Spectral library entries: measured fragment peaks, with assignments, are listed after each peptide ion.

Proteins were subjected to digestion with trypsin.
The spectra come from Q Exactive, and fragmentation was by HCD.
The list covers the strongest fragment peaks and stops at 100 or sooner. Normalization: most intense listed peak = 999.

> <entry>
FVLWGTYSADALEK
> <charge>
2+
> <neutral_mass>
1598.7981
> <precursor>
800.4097
| Peak m/z | Int. | label |
| --- | --- | --- |
| 117.167 | 49 |  |
| 120.080 | 432 | imm(F) |
| 129.102 | 92 | y1-H2O |
| 130.064 | 66 |  |
| 130.086 | 34 | y1-NH3 |
| 132.080 | 20 |  |
| 136.075 | 145 | imm(Y) |
| 137.843 | 21 |  |
| 141.101 | 133 |  |
| 143.117 | 57 |  |
| 147.112 | 80 | y1 |
| 157.133 | 49 | int(AL-CO) |
| 159.077 | 20 | int(GT) |
| 159.091 | 227 | imm(W) |
| 169.097 | 20 |  |
| 169.133 | 22 |  |
| 171.112 | 44 |  |
| 173.128 | 43 |  |
| 175.118 | 120 |  |
| 183.112 | 21 |  |
| 185.128 | 40 | int(AL) |
| 185.164 | 56 | int(VL-CO) |
| 187.086 | 51 |  |
| 187.106 | 22 |  |
| 187.143 | 78 |  |
| 197.128 | 52 |  |
| 199.179 | 49 |  |
| 200.138 | 47 |  |
| 201.122 | 60 |  |
| 213.158 | 59 | int(VL) |
| 214.118 | 123 |  |
| 215.102 | 36 |  |
| 215.138 | 63 | int(LE-CO) |
| 216.097 | 21 |  |
| 219.148 | 623 | a2 |
| 227.101 | 20 |  |
| 227.174 | 33 |  |
| 228.133 | 22 |  |
| 232.140 | 20 |  |
| 240.133 | 22 |  |
| 242.148 | 39 |  |
| 242.185 | 37 |  |
| 243.132 | 21 | int(LE) |
| 247.143 | 999 | b2 |
| 258.144 | 38 | y2-H2O |
| 272.173 | 250 | int(LW-CO) |
| 276.154 | 40 | y2 |
| 300.169 | 166 | int(LW) |
| 303.176 | 20 |  |
| 313.186 | 78 |  |
| 315.206 | 54 |  |
| 324.227 | 22 |  |
| 327.202 | 32 |  |
| 357.186 | 50 |  |
| 360.227 | 318 | b3 |
| 389.238 | 61 | y3 |
| 433.220 | 19 |  |
| 440.215 | 21 |  |
| 460.276 | 133 | y4 |
| 490.237 | 43 | y9-H2O(2+) |
| 518.309 | 58 | a4 |
| 546.303 | 85 | b4 |
| 575.301 | 78 | y5 |
| 590.262 | 49 |  |
| 591.256 | 21 |  |
| 603.268 | 42 |  |
| 607.316 | 22 |  |
| 611.790 | 42 | y11-H2O(2+) |
| 612.287 | 49 | y11-H2O(2+) isotope |
| 620.796 | 87 | y11(2+) |
| 628.334 | 56 |  |
| 646.337 | 78 | y6 |
| 648.252 | 19 |  |
| 668.328 | 51 | y12-H2O(2+) |
| 673.323 | 49 |  |
| 675.334 | 21 |  |
| 733.369 | 230 | y7 |
| 734.363 | 93 |  |
| 738.385 | 37 |  |
| 764.365 | 20 |  |
| 803.341 | 39 |  |
| 857.403 | 43 |  |
| 882.463 | 48 |  |
| 896.428 | 224 | y8 |
| 930.937 | 95 |  |
| 952.485 | 21 |  |
| 960.478 | 36 |  |
| 965.442 | 20 |  |
| 980.969 | 41 |  |
| 987.476 | 44 |  |
| 997.477 | 193 | y9 |
| 1023.528 | 40 |  |
| 1024.526 | 62 |  |
| 1031.501 | 19 |  |
| 1036.483 | 121 | y10-H2O |
| 1044.019 | 19 |  |
| 1054.499 | 919 | y10 |
| 1222.565 | 49 | y11-H2O |
| 1240.579 | 549 | y11 |
| 1353.662 | 250 | y12 |
$$$$
Confidence: very likely

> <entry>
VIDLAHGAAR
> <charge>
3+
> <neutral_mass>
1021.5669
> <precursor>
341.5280
| Peak m/z | Int. | label |
| --- | --- | --- |
| 72.081 | 821 | imm(V) |
| 74.061 | 78 |  |
| 84.045 | 74 |  |
| 84.081 | 173 |  |
| 85.011 | 22 |  |
| 86.097 | 999 | imm(L/I) |
| 88.040 | 39 | imm(D) |
| 90.055 | 42 |  |
| 92.017 | 36 |  |
| 101.071 | 48 | int(GA-CO) |
| 102.055 | 46 |  |
| 104.053 | 25 |  |
| 110.071 | 206 | imm(H) |
| 112.087 | 60 | imm(R-NH3) |
| 115.087 | 23 |  |
| 116.070 | 171 |  |
| 120.080 | 275 |  |
| 124.075 | 22 |  |
| 129.066 | 24 | int(GA) |
| 129.102 | 143 |  |
| 129.995 | 24 |  |
| 130.086 | 47 |  |
| 132.081 | 21 |  |
| 134.993 | 32 |  |
| 136.075 | 157 |  |
| 141.102 | 30 |  |
| 143.117 | 191 |  |
| 147.112 | 65 |  |
| 155.117 | 18 |  |
| 157.133 | 69 | int(LA-CO) |
| 158.092 | 51 | y1-NH3 |
| 169.097 | 25 |  |
| 173.128 | 28 |  |
| 175.118 | 220 | y1 |
| 183.113 | 24 |  |
| 183.149 | 20 |  |
| 185.128 | 111 | int(LA) |
| 185.164 | 320 | a2 |
| 187.107 | 35 |  |
| 187.144 | 23 |  |
| 195.075 | 21 |  |
| 197.127 | 71 |  |
| 199.107 | 21 |  |
| 199.180 | 172 |  |
| 200.138 | 28 |  |
| 200.618 | 41 |  |
| 201.122 | 249 | int(ID-CO) |
| 209.103 | 43 | int(AH) |
| 212.103 | 26 |  |
| 213.086 | 19 |  |
| 213.158 | 43 | b2 |
| 226.118 | 18 |  |
| 227.174 | 97 |  |
| 228.134 | 23 |  |
| 229.116 | 195 | int(ID) |
| 231.970 | 40 |  |
| 249.982 | 21 |  |
| 253.007 | 21 |  |
| 254.159 | 19 |  |
| 256.139 | 350 | y5(2+) |
| 257.160 | 39 |  |
| 257.651 | 20 |  |
| 263.161 | 68 |  |
| 270.108 | 40 |  |
| 272.171 | 64 |  |
| 274.139 | 45 |  |
| 276.167 | 21 |  |
| 288.200 | 42 |  |
| 291.657 | 196 | y6(2+) |
| 297.160 | 76 |  |
| 300.155 | 20 | int(DLA) |
| 310.180 | 37 |  |
| 313.233 | 31 |  |
| 317.192 | 22 | y3 |
| 323.183 | 18 |  |
| 333.176 | 28 |  |
| 343.206 | 50 |  |
| 345.224 | 19 |  |
| 348.200 | 96 | y7(2+) |
| 359.026 | 49 |  |
| 374.213 | 289 | y4 |
| 390.191 | 63 |  |
| 397.203 | 18 | y8-NH3(2+) |
| 400.228 | 140 |  |
| 405.712 | 304 | y8(2+) |
| 409.218 | 30 |  |
| 416.261 | 28 |  |
| 423.236 | 25 |  |
| 426.282 | 25 |  |
| 437.212 | 28 | int(DLAH) |
| 462.254 | 102 | y9(2+) |
| 499.296 | 44 |  |
| 503.238 | 44 |  |
| 511.271 | 227 | y5 |
| 513.312 | 124 |  |
| 546.302 | 33 |  |
| 570.332 | 29 |  |
| 582.307 | 181 | y6 |
| 695.392 | 34 | y7 |
| 810.417 | 37 | y8 |
$$$$
Confidence: near certain

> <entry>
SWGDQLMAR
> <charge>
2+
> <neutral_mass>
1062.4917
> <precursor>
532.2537
| Peak m/z | Int. | label |
| --- | --- | --- |
| 74.060 | 29 |  |
| 84.044 | 41 | imm(Q-NH3) |
| 84.080 | 41 |  |
| 85.039 | 16 |  |
| 86.096 | 451 | imm(L/I) |
| 86.101 | 38 |  |
| 87.055 | 33 |  |
| 87.820 | 68 |  |
| 87.931 | 13 |  |
| 88.038 | 42 | imm(D) |
| 96.776 | 19 |  |
| 101.071 | 37 | imm(Q) |
| 102.055 | 52 |  |
| 104.052 | 30 | imm(M) |
| 110.070 | 29 |  |
| 115.050 | 134 |  |
| 120.081 | 109 |  |
| 127.085 | 21 |  |
| 129.064 | 21 |  |
| 129.102 | 75 |  |
| 130.065 | 82 |  |
| 130.084 | 22 |  |
| 132.080 | 175 |  |
| 136.075 | 57 |  |
| 141.101 | 20 |  |
| 143.117 | 48 |  |
| 147.112 | 34 |  |
| 155.079 | 20 |  |
| 157.060 | 16 |  |
| 157.096 | 20 |  |
| 157.132 | 27 |  |
| 158.091 | 17 | y1-NH3 |
| 159.075 | 19 |  |
| 159.090 | 54 | imm(W) |
| 159.112 | 52 |  |
| 169.097 | 34 |  |
| 169.132 | 19 |  |
| 171.112 | 39 |  |
| 173.126 | 31 |  |
| 175.118 | 129 | y1 |
| 183.090 | 11 |  |
| 183.110 | 17 |  |
| 185.126 | 26 |  |
| 185.164 | 15 |  |
| 187.084 | 242 |  |
| 187.105 | 50 |  |
| 199.069 | 18 |  |
| 199.178 | 29 |  |
| 200.139 | 33 |  |
| 201.121 | 31 |  |
| 214.081 | 36 |  |
| 215.138 | 45 |  |
| 216.097 | 32 | int(DQ-CO) |
| 226.080 | 19 |  |
| 228.132 | 11 |  |
| 229.095 | 23 |  |
| 235.106 | 11 |  |
| 240.131 | 21 |  |
| 242.149 | 33 | int(QL) |
| 243.132 | 34 |  |
| 244.091 | 42 | int(DQ) |
| 246.123 | 631 | a2 |
| 246.152 | 59 | y2 |
| 258.143 | 18 |  |
| 274.117 | 309 | b2 |
| 276.163 | 23 |  |
| 288.201 | 71 |  |
| 290.114 | 12 |  |
| 301.112 | 19 | int(GDQ) |
| 304.160 | 132 |  |
| 331.135 | 18 | b3 |
| 353.686 | 27 |  |
| 377.195 | 71 | y3 |
| 414.194 | 18 | int(GDQL) |
| 421.738 | 41 |  |
| 480.221 | 60 | y8-NH3(2+) |
| 488.733 | 24 | y8(2+) |
| 490.279 | 84 | y4 |
| 506.787 | 28 |  |
| 513.271 | 11 |  |
| 601.313 | 22 | y5-NH3 |
| 605.349 | 23 |  |
| 618.336 | 160 | y5 |
| 620.382 | 20 |  |
| 653.859 | 20 |  |
| 658.352 | 50 |  |
| 705.361 | 25 |  |
| 706.363 | 54 |  |
| 711.874 | 11 |  |
| 732.467 | 15 |  |
| 733.361 | 86 | y6 |
| 739.881 | 46 |  |
| 740.389 | 60 |  |
| 771.430 | 28 |  |
| 790.384 | 999 | y7 |
| 804.503 | 22 |  |
| 842.479 | 46 |  |
| 843.469 | 19 |  |
| 875.541 | 31 |  |
| 962.570 | 29 |  |
$$$$
Confidence: near certain